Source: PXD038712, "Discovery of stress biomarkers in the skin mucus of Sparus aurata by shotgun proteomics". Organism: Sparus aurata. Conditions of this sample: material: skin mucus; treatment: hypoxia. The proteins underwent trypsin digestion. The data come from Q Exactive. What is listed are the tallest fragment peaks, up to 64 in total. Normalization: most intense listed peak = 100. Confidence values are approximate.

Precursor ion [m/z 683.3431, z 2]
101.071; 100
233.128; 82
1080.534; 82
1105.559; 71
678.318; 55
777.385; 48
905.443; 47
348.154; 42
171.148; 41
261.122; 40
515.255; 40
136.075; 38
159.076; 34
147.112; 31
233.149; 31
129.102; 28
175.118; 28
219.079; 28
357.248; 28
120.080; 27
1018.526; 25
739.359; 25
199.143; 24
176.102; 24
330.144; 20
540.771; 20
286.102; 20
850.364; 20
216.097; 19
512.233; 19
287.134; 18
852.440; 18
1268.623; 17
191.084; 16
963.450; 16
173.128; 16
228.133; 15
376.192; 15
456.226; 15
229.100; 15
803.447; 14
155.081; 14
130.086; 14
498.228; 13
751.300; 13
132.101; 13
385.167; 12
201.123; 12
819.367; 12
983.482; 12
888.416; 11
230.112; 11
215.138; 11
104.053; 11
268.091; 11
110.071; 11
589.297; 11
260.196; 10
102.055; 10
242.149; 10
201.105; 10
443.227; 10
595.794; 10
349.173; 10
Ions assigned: 175.118 = y1+, 515.255 = y4+, 678.318 = y5+, 777.385 = y6+, 905.443 = y7+, 1018.526 = y8+, 1105.559 = y9+, 1268.623 = y10+, 261.122 = b2+, 348.154 = b3+, 589.297 = b5+, 287.134 = y2-NH3+, 498.228 = y4-NH3+, 888.416 = y7-NH3+, 330.144 = b3-H2O+, 443.227 = b4-H2O+, 233.128 = a2+, 101.071 = imm Q, 102.055 = imm E, 136.075 = imm Y
Candidate: PYSLQVYPNER
Confidence in the match: 99%
Modifications: none | Precursor mass error: -0.6 ppm | Backbone bonds with an ion: 8 of 10 | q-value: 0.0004 | Organism: Sparus aurata | Neutral mass: 1364.672 Da